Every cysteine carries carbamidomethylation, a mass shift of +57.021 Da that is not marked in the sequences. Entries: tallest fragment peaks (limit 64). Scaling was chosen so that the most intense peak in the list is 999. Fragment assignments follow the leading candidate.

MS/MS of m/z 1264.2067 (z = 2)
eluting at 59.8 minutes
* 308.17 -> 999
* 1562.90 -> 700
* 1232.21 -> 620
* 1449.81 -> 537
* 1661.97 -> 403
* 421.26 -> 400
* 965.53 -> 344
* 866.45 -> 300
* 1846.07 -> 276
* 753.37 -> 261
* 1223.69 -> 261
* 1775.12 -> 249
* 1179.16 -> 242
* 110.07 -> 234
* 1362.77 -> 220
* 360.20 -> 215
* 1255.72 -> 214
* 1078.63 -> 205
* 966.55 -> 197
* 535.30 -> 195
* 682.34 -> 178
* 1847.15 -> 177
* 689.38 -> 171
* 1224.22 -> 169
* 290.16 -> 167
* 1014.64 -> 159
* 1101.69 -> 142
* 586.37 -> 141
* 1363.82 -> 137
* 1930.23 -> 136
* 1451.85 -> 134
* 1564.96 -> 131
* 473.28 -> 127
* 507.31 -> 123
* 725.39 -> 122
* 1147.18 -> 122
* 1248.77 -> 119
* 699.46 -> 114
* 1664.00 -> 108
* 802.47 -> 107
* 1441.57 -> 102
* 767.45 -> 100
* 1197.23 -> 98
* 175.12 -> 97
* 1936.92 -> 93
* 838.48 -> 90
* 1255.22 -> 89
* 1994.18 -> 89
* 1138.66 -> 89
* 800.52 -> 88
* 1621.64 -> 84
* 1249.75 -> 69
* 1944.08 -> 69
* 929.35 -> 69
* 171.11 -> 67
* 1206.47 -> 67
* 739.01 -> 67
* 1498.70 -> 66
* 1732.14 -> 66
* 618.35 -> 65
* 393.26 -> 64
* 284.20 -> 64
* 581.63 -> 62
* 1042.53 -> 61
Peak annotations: 175.12 = y(1) +R, 360.20 = y(3) +GQ, 473.28 = y(4) +L, 586.37 = y(5) +L, 699.46 = y(6) +L, 1014.64 = y(9) +TLT, 1362.77 = y(12) +NFS, 1449.81 = y(13) +S, 1562.90 = y(14) +L, 1661.97 = y(15) +V, 1846.07 = y(17) +AL, 1179.16 = y(21)^2+, 171.11 = b(2) +GL, 308.17 = b(3) +H, 421.26 = b(4) +L, 535.30 = b(5) +N, 682.34 = b(6) +M(ox), 753.37 = b(7) +A, 866.45 = b(8) +L, 965.53 = b(9) +V, 290.16 = b(3)-18, 393.26 = a(4), 507.31 = a(5), 1232.21 = p-64^2+, 1255.22 = p-18^2+, 284.20 = ALV internal, 110.07 = imm(H), 1255.72 = p-18^2+ 13C
Putative IDs:
1. GLHLNM(ox)ALVLSNFSTLTLLLGQR (firm)
PTMs: oxidation on M6
Calculated monoisotopic mass: 2526.3992 Da
Precursor mass error: -0.1 ppm
Explained intensity: 64%
Bond coverage: 16 of 22
Protein: Epoxide hydrolase 1 (EPHX1, P07099)
Position in protein: 245-267
Taxon: Homo sapiens
Neutral mass: 2526.399 Da
Order not shown by the fragments: G1-L2, N12-S14, T15-T17, G21-Q22

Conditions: Sample origin: Homo sapiens. Proteolysis was carried out with trypsin. Frag. method: HCD.